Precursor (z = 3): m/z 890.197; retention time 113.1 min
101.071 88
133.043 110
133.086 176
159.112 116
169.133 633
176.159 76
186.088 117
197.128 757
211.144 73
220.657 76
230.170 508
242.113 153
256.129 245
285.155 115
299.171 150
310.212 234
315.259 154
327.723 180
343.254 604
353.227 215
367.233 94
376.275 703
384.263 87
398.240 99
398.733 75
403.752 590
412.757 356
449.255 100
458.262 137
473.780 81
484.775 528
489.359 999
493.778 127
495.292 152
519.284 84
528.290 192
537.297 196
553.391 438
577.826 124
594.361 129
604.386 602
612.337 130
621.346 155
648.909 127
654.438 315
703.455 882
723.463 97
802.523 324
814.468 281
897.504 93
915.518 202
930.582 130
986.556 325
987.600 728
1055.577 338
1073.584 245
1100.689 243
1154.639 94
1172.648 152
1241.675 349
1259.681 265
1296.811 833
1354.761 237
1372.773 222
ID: (+229.16)-IPITC(+57.02)TASVSLPVIGQVVDLK(+229.16)
Est. probability: 99%
Competing matches: n/a
Modifications: a TMT 6/10/11-plex tag on the N-terminus, carbamidomethylation on C5 and a TMT 6/10/11-plex tag on K21; Calculated monoisotopic mass: 2667.5651 Da; Intensity explained: 75%; Bond coverage: 18 of 20; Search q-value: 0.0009; Residues the ladder does not order: P2-I3, P12-V13
Fragment assignments: 489.36: y2, 703.46: y4, 1296.81: y10, 197.13: PV internal, 987.60: y7, 376.28: y1, 169.13: PV-CO internal, 343.25: b1, 604.39: y3, 230.17: intact tag, 553.39: b3, 1241.68: b10-H2O, 1055.58: b8-H2O, 986.56: b7, 802.52: y5, 654.44: b4, 814.47: b5, 1259.68: b10, 1073.58: b8, 1100.69: y8, 1354.76: b11-H2O, 310.21: LPV internal, 1372.77: b11, 915.52: b6, 315.26: a1, 495.29: PVIGQ internal, 1172.65: b9, 299.17: IGQ internal, 930.58: y6, 594.36: PVIGQV internal, 648.91: y10^2, 186.09: GQ internal, 285.16: GQV internal, 133.04: imm C(cam), 398.24: VIGQ internal, 1154.64: b9-H2O, 367.23: PVIG internal, 897.50: b6-H2O, 101.07: imm Q, 211.14: PI internal

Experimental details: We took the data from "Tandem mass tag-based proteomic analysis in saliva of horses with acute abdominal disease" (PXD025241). The sample was prepared from Equus caballus. Sample details: material: saliva; mixed conditions: acute abdominal disease and healthy horses with pooled internal standard. Enzymatic digestion was performed using trypsin. The spectra were recorded on Q Exactive Plus.